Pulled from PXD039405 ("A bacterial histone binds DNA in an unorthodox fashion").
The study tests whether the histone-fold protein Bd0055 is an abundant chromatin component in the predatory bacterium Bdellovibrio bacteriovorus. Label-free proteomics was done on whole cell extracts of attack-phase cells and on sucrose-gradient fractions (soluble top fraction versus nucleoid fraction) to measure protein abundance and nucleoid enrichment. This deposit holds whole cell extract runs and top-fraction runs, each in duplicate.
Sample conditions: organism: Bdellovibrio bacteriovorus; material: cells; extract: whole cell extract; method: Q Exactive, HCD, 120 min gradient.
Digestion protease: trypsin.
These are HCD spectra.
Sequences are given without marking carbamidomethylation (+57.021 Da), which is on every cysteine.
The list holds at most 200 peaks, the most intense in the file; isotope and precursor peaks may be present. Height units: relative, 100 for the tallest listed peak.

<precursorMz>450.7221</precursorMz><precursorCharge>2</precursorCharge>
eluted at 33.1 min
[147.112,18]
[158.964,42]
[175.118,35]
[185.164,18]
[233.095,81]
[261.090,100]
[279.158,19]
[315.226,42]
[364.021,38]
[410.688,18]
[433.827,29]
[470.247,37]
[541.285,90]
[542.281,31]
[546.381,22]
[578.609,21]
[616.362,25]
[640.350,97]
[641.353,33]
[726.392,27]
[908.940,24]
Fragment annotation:
  175.118 y(1)
  233.095 a(2)
  261.090 b(2)
  470.247 y(4)
  541.285 y(5)
  640.350 y(6)
  641.353 y(6) 13C
Hits:
1) MEVASAHR - secure, 99%
Theoretical neutral mass: 899.4283 Da
Share of listed intensity explained: 56%
Bonds covered: 4 of 7
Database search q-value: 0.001